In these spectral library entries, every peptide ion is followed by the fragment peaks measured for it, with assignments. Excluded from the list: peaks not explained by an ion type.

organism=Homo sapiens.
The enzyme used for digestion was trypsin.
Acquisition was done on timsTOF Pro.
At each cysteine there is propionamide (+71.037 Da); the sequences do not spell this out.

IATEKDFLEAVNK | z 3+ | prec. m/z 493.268
[
  mass:431.2606; rel_int:87.2; annotation:y4
  mass:532.2952; rel_int:19.2; annotation:y9++
  mass:560.3032; rel_int:100.0; annotation:y5
  mass:596.8089; rel_int:23.0; annotation:y10++
  mass:647.3391; rel_int:90.1; annotation:y11++
  mass:673.3827; rel_int:17.2; annotation:y6
  mass:673.8532; rel_int:25.5; annotation:y12-H2O++
  mass:682.8494; rel_int:27.3; annotation:y12++
  mass:805.4045; rel_int:28.9; annotation:b7
  mass:935.4785; rel_int:44.0; annotation:y8
]
Estimated probability: 0.99

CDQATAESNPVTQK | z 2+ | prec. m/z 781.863
[
  mass:290.0830; rel_int:21.9; annotation:b2
  mass:372.1881; rel_int:15.8; annotation:internal QATA
  mass:418.1422; rel_int:96.2; annotation:b3
  mass:489.1790; rel_int:43.2; annotation:b4
  mass:572.3438; rel_int:74.8; annotation:y5
  mass:643.2522; rel_int:22.6; annotation:b6-H2O
  mass:686.3853; rel_int:32.2; annotation:y6
  mass:772.8625; rel_int:22.0; annotation:prec-H2O++
  mass:773.3672; rel_int:30.6; annotation:prec-H2O++ M+1
  mass:773.4097; rel_int:100.0; annotation:y7
  mass:790.3081; rel_int:16.3; annotation:b7
  mass:902.4556; rel_int:18.5; annotation:y8
  mass:973.5027; rel_int:37.6; annotation:y9
  mass:974.5052; rel_int:45.6; annotation:y9 M+1
  mass:1074.5447; rel_int:67.9; annotation:y10
  mass:1145.5830; rel_int:37.6; annotation:y11
]
Estimated probability: 0.99

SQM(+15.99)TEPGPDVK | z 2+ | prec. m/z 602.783
[
  mass:466.2278; rel_int:13.8; annotation:internal PGPDV
  mass:515.2805; rel_int:14.1; annotation:y5
  mass:593.7767; rel_int:15.7; annotation:prec-H2O++
  mass:594.2743; rel_int:20.2; annotation:prec-H2O++ M+1
  mass:612.3356; rel_int:100.0; annotation:y6
  mass:741.3774; rel_int:12.2; annotation:y7
  mass:842.4264; rel_int:21.5; annotation:y8
  mass:971.4547; rel_int:9.9; annotation:y9-H2O
  mass:989.4540; rel_int:21.1; annotation:y9
]
Estimated probability: 0.99